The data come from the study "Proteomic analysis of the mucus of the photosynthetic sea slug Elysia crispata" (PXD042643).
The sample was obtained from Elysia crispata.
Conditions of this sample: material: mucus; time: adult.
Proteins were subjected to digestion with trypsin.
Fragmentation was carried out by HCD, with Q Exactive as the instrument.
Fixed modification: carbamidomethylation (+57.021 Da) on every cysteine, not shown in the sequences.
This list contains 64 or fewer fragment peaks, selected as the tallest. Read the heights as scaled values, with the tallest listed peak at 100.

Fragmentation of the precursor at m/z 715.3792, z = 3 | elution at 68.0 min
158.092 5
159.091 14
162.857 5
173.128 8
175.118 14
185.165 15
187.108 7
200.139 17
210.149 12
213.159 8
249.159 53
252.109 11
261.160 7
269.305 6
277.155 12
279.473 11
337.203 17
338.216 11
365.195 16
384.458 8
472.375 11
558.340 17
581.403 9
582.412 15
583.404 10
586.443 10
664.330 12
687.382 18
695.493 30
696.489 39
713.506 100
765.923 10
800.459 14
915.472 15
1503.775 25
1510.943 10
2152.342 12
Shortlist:
#1 YIIGGHPYSLQDIENGVLR	90%
Elemental formula: C97H150N26O29; Precursor error: +4.5 ppm; Matched intensity: 35%; Bonds covered: 7 of 18; From protein: DEP domain-containing protein (RRG08_029453, A0AAE1BE61); Organism: Elysia crispata; Observed mass: 2143.116 Da; Stretches of unproven order: Y1-I2, I3-H6, P7-Q11, N15-L18
Matched peaks: y1 175.12, y5 558.34, y6 687.38, y7 800.46, y8 915.47, y13 1503.78, b2 277.16, y1-NH3 158.09, b12-NH3^2 664.33, a2 249.16, internal-GGH 252.11, internal-IGGH 365.20